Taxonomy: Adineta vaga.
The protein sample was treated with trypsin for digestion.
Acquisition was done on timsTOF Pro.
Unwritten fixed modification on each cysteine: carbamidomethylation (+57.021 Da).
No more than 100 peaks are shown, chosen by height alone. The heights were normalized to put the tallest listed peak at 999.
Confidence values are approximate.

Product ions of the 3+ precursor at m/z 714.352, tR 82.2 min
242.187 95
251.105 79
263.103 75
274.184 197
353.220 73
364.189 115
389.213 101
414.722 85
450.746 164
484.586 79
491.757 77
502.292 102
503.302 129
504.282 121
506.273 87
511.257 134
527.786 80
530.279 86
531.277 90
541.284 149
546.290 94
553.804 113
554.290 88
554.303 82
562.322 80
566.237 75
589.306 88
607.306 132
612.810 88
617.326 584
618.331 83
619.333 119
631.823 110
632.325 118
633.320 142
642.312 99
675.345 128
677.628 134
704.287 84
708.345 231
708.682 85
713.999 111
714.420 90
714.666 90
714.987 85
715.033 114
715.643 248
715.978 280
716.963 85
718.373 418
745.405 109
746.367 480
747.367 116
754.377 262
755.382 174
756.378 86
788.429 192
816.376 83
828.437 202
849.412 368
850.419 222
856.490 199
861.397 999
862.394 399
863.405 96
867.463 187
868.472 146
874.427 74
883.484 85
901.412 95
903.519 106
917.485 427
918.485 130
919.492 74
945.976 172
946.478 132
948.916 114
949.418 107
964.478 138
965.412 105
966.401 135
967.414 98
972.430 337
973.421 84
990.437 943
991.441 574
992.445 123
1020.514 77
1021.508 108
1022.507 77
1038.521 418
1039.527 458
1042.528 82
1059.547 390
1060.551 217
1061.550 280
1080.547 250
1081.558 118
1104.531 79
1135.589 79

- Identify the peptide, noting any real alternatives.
  SYIKDFLNGLEDEDIDVR
Confidence: 0.99
Other contenders: none

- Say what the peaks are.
  242.187 (int IK) | 251.105 (b2) | 263.103 (int DF) | 274.184 (y2) | 364.189 (b3) | 389.213 (y3) | 502.292 (y4) | 504.282 (int IKDF) | 511.257 (b9-NH3 2+) | 589.306 (b5-H2O) | 607.306 (b5) | 617.326 (y5) | 618.331 (y5 M+1) | 631.823 (b11-H2O 2+) | 632.325 (b11-NH3 2+) | 708.345 (parent-H2O 3+) | 708.682 (parent-H2O 3+ M+1) | 746.367 (y6) | 747.367 (y6 M+1) | 754.377 (b6) | 755.382 (b6 M+1) | 816.376 (y14-H2O 2+) | 861.397 (y7) | 862.394 (y7 M+1) | 863.405 (y7 M+2) | 867.463 (b7) | 868.472 (b7 M+1) | 945.976 (y16 2+) | 946.478 (y16 2+ M+1) | 964.478 (b8-NH3) | 972.430 (y8-H2O) | 990.437 (y8) | 991.441 (y8 M+1) | 992.445 (y8 M+2) | 1020.514 (b9-H2O) | 1021.508 (b9-NH3) | 1022.507 (b9-NH3 M+1) | 1038.521 (b9) | 1039.527 (b9 M+1)